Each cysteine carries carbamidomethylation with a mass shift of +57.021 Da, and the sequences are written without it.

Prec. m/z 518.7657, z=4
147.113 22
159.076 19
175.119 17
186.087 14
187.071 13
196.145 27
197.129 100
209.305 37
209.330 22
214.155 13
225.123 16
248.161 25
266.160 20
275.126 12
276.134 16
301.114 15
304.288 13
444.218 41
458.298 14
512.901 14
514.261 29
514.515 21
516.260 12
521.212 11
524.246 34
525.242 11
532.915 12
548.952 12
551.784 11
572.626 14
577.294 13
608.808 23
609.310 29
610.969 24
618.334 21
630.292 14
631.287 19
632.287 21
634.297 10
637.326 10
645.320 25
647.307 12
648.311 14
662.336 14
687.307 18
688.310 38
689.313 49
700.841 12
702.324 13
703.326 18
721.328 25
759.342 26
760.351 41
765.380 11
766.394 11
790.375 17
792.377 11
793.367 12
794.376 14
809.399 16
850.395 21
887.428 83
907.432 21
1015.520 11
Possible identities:
1. QIDANLQHHKPGDCPLTK (0.99)
Chemical formula: C88H142N28O28S; Precursor mass error: +3.3 ppm; Matched intensity: 36%; Protein: phosphoenolpyruvate carboxykinase (ATP) (TGGT1_289650, A0A125YIU7)
Fragment matches:
m/z 887.428: y8
m/z 444.218: y8 2+
m/z 524.246: b5-H2O
m/z 514.261: prec-H2O 4+
m/z 645.320: y11 2+
m/z 248.161: y2
m/z 610.969: y16 3+
m/z 147.113: y1
m/z 618.334: y5
m/z 907.432: y16-NH3 2+
m/z 514.515: prec-H2O 4+ M+1
m/z 790.375: y7
m/z 225.123: b2-NH3
m/z 301.114: int(DAN)
m/z 572.626: y15 3+
m/z 458.298: y4
m/z 214.155: a2
m/z 548.952: y14 3+
m/z 700.841: y12-NH3 2+
m/z 765.380: b7-H2O
m/z 1015.520: y9
m/z 637.326: b6-H2O

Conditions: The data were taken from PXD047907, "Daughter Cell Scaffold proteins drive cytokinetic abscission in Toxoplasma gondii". Sample organism: Toxoplasma gondii GT1. Recorded for this sample: material: tachyzoites. Proteins were proteolysed with trypsin. MS/MS acquired on Q Exactive.